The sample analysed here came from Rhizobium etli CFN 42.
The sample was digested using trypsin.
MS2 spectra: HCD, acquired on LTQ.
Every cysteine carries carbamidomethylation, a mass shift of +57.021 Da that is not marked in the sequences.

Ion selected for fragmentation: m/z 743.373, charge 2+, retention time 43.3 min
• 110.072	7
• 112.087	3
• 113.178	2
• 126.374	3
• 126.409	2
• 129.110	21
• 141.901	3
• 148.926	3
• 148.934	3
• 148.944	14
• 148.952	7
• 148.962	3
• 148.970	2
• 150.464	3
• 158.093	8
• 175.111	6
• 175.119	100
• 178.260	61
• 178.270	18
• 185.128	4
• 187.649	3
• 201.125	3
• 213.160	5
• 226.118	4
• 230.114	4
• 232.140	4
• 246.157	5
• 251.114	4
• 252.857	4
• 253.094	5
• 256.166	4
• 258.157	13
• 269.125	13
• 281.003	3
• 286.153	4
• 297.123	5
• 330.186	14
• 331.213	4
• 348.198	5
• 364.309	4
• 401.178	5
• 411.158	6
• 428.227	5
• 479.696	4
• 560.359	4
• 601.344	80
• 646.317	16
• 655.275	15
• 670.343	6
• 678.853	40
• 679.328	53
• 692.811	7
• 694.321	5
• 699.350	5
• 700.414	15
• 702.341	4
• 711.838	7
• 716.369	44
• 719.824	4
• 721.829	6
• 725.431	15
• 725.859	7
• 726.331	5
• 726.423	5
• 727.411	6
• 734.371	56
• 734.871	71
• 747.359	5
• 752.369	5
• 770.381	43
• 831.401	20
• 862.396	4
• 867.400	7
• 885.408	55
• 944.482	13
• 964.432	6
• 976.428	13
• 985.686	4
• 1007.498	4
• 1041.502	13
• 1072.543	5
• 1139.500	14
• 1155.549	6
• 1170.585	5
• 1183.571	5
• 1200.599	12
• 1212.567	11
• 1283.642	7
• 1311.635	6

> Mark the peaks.
175.119: y(1), 601.344: y(6), 734.871: parent-17^2, 734.371: parent-18^2, 885.408: b(7), 716.369: y(7), 770.381: b(6), 678.853: y(12)^2, 831.401: y(8), 258.157: a(2), 1041.502: b(9), 269.125: b(2)-17, 944.482: y(9), 1200.599: y(11), 1212.567: b(11), 158.093: y(1)-17, 1283.642: a(12), 867.400: b(7)-18, 1311.635: b(12), 1155.549: b(10), 670.343: y(12)-17^2, 428.227: y(4)-17, 1072.543: y(10), 1183.571: y(11)-17, 752.369: b(6)-18, 699.350: y(7)-17, 331.213: y(3), 286.153: b(2), 112.087: R-17 immonium

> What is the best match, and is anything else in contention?
1. ERQQLDDGVNGVR, 99%

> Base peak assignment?
The ion y(1) gives the peak at m/z 175.119; it corresponds to the last residue (R), charge 1+.

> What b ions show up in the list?
b2, b6, b7, b9, b10, b11 and b12.